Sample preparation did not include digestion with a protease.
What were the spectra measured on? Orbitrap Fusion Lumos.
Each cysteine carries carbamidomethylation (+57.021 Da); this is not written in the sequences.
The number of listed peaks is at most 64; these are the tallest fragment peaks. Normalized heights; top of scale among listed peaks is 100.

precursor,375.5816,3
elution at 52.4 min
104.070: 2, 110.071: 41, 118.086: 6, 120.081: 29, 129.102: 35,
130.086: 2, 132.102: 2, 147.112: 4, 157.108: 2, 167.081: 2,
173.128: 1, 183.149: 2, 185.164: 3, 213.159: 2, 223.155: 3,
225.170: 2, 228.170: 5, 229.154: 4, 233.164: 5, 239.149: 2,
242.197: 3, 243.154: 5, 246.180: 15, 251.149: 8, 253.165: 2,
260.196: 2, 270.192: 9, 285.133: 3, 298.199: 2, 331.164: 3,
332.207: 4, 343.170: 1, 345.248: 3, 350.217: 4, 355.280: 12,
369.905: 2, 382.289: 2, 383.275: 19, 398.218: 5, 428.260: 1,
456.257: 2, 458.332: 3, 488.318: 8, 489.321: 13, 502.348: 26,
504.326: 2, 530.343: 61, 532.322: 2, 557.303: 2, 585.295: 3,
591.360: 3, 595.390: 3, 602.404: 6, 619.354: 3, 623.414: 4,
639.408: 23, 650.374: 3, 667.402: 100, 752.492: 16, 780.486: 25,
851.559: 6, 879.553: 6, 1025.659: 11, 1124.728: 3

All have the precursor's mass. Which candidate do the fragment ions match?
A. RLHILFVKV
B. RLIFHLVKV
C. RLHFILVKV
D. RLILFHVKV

Choice B (RLIFHLVKV).

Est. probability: 0.99
Annotation: 118.09 (y1), 246.18 (y2), 345.25 (y3), 173.13 (y3(2+)), 458.33 (y4), 595.39 (y5), 298.20 (y5(2+)), 270.19 (b2), 383.28 (b3), 530.34 (b4), 667.40 (b5), 780.49 (b6), 879.55 (b7), 504.33 (b8(2+)), 228.17 (y2-H2O), 229.15 (y2-NH3), 253.17 (b2-NH3), 650.37 (b5-NH3), 242.20 (a2), 355.28 (a3), 502.35 (a4), 639.41 (a5), 752.49 (a6), 851.56 (a7), 369.91 (p-NH3(3+)), 1124.73 (p), 185.16 (internal-LV-CO), 213.16 (internal-LV), 223.16 (internal-HL-CO), 251.15 (internal-HL), 285.13 (internal-FH), 350.22 (internal-HLV), 398.22 (internal-IFH), 110.07 (H immonium), 120.08 (F immonium)